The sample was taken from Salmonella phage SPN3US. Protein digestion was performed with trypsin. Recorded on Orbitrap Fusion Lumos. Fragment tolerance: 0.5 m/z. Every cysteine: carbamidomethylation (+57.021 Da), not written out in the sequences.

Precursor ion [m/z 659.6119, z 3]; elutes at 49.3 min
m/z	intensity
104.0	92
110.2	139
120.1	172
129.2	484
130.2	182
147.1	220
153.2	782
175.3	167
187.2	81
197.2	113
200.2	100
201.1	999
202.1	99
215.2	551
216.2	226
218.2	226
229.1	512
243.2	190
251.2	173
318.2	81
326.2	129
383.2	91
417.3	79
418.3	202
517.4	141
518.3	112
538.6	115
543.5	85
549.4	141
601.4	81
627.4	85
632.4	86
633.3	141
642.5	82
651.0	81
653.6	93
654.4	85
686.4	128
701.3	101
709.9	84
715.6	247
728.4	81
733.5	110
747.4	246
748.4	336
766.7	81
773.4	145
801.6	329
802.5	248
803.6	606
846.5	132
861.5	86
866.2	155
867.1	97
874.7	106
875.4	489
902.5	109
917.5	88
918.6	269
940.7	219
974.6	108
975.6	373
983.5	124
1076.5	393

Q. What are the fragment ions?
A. y1 147.1 | y2 218.2 | y4 418.3 | y5 549.4 | y6 686.4 | y7 846.5 | y8 983.5 | y13++ 715.6 | y15++ 801.6 | y17++ 940.7 | b2 229.1 | y1-H2O 129.2 | y2-H2O 200.2 | b7-H2O 701.3 | a2 201.1 | immonium M 104.0 | immonium H 110.2 | immonium F 120.1

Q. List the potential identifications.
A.
#1 PMFGDNGSGMHCHMSLAK	0.99